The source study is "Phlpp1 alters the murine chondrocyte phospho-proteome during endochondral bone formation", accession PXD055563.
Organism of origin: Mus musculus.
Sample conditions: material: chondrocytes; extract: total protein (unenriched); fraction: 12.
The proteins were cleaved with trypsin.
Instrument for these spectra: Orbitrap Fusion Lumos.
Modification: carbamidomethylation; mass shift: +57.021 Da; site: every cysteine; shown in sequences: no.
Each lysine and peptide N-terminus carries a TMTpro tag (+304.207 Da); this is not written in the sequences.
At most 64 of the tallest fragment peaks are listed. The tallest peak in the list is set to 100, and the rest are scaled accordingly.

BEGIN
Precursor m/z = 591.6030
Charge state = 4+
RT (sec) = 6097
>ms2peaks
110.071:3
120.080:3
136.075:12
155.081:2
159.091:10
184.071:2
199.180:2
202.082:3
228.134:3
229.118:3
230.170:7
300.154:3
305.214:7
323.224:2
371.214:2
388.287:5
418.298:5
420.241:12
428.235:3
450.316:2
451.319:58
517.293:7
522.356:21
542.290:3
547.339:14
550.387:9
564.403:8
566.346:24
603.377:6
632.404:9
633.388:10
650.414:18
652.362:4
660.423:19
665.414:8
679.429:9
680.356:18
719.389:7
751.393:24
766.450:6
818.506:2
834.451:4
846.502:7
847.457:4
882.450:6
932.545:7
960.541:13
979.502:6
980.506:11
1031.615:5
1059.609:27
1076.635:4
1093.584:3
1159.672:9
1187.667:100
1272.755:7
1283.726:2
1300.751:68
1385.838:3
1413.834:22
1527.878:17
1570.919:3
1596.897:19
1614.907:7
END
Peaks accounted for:
y1 +K: 451.319
y2 +A: 522.356
y3 +Q: 650.414
b4: 847.457
b5 +I: 960.541
b6 +V: 1059.609
b7 +Q: 1187.667
b8 +L: 1300.751
b9 +L: 1413.834
b10 +N: 1527.878
b11 +S: 1614.907
y3-H2O: 632.404
y3-NH3: 633.388
y5-H2O: 818.506
y6-H2O: 932.545
y10-H2O: 1385.838
b8-NH3: 1283.726
b11-H2O: 1596.897
a6: 1031.615
a7: 1159.672
a8: 1272.755
internal NS-H2O: 184.071
internal NS: 202.082
internal VQ: 228.134
tag ion: 305.214
Ranking:
1. REEQIVQLLNSVQAK | 99%
Formula: C91[13C]14H181N25[15N]4O31
Monoisotopic mass: 2362.3829 Da
Bonds covered: 11 of 14
From protein: ATP-dependent DNA/RNA helicase DHX36 (Dhx36, Q8VHK9)
Protein positions: 84-98
Protein's organism: Mus musculus